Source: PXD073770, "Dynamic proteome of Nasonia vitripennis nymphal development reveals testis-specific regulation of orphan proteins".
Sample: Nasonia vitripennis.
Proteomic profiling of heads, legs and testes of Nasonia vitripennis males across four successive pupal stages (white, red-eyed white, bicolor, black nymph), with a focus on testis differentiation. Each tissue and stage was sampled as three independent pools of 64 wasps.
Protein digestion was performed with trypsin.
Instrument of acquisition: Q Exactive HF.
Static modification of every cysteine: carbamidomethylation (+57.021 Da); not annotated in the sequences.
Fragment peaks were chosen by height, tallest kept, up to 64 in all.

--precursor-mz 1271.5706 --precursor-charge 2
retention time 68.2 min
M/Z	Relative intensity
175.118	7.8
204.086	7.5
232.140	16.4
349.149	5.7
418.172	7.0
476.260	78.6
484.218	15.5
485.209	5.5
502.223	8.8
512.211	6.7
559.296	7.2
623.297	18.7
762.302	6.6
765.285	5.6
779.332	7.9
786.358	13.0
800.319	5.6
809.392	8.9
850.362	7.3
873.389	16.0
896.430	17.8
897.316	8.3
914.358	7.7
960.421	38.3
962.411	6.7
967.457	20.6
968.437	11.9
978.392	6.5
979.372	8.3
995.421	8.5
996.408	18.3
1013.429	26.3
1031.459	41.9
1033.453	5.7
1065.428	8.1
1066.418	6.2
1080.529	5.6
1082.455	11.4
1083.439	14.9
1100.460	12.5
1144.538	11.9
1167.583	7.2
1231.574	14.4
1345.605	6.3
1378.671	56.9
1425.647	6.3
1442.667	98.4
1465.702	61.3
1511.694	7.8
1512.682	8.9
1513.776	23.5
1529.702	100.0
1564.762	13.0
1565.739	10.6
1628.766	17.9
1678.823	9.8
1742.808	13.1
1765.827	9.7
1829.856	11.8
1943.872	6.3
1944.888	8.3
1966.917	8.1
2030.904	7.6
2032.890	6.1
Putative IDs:
1. YAGGYSNSNVSPNSLASSYM[Oxidation]PFGR 0.99
Elemental formula: C110H160N30O38S | Mass error: +1.4 ppm | Matched intensity: 81% | Protein's organism: Nasonia vitripennis | Precursor neutral mass: 2541.127 Da | Order not shown by the fragments: Y1-G4, P21-F22
Peak labels: 175.118 = y1, 232.140 = y2, 349.149 = b4, 476.260 = y4, 484.218 = a5, 512.211 = b5, 559.296 = y5-CH4SO, 623.297 = y5, 786.358 = y6, 800.319 = b8, 809.392 = y7-CH4SO, 873.389 = y7, 914.358 = b9, 960.421 = y8, 967.457 = y9-CH4SO, 995.421 = b10-H2O, 996.408 = b10-NH3, 1013.429 = b10, 1031.459 = y9, 1082.455 = b11-H2O, 1083.439 = b11-NH3, 1100.460 = b11, 1144.538 = y10, 1167.583 = y11-CH4SO, 1231.574 = y11, 1345.605 = y12, 1378.671 = y13-CH4SO, 1425.647 = y13-NH3, 1442.667 = y13, 1465.702 = y14-CH4SO, 1512.682 = y14-NH3, 1529.702 = y14, 1564.762 = y15-CH4SO, 1628.766 = y15, 1678.823 = y16-CH4SO, 1742.808 = y16, 1829.856 = y17, 1943.872 = y18, 1944.888 = y18 13C, 1966.917 = y19-CH4SO, 2030.904 = y19